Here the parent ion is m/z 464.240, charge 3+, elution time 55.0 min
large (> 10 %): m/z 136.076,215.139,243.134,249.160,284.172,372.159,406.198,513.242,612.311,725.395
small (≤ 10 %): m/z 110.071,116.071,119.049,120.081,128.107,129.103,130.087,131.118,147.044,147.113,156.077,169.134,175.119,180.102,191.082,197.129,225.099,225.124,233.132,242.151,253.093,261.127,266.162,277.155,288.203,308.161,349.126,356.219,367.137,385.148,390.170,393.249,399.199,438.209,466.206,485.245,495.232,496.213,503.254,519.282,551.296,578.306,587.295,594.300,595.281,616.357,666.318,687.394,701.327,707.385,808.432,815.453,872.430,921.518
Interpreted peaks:
147.11: y1
284.17: y2
399.20: y3
513.24: y4
612.31: y5
725.40: y6
872.43: y7
277.16: b2
406.20: b3
519.28: b4
666.32: b5
129.10: y1-H2O
130.09: y1-NH3
266.16: y2-H2O
495.23: y4-H2O
496.21: y4-NH3
594.30: y5-H2O
595.28: y5-NH3
707.39: y6-H2O
808.43: y7-CH4SO
921.52: y8-CH4SO
249.16: a2
215.14: internal LE-CO
225.10: internal DH-CO
225.12: internal LE-H2O
233.13: internal LM(ox)-CO
243.13: internal LE
253.09: internal DH
261.13: internal LM(ox)
356.22: internal LEL
367.14: internal NDH
372.16: internal ELM(ox)-H2O
390.17: internal ELM(ox)
466.21: internal VNDH
503.25: internal LELM(ox)
110.07: Imm-H
136.08: Imm-Y
Match: YLELM(ox)IVNDHK (prob. 0.99)
Modifications: oxidation on M5; Formula: C62H99N15O19S; Cleavages seen: 9 of 10; Protein match: Disintegrin and metalloproteinase domain-containing protein 23 (ADAM23, O75077); Position in protein: 300-310; Organism: Homo sapiens; Measured neutral mass: 1389.698 Da

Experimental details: The sample analysed here came from Homo sapiens. The sample: clinical group: histologically normal; time: adult; material: frontal cortex; extract: SDS-PAGE gel protein fractionation; method: gel fractionation, LTQ Orbitrap Elite; fraction: 12. The protein sample was treated with trypsin for digestion. Fragmentation = HCD.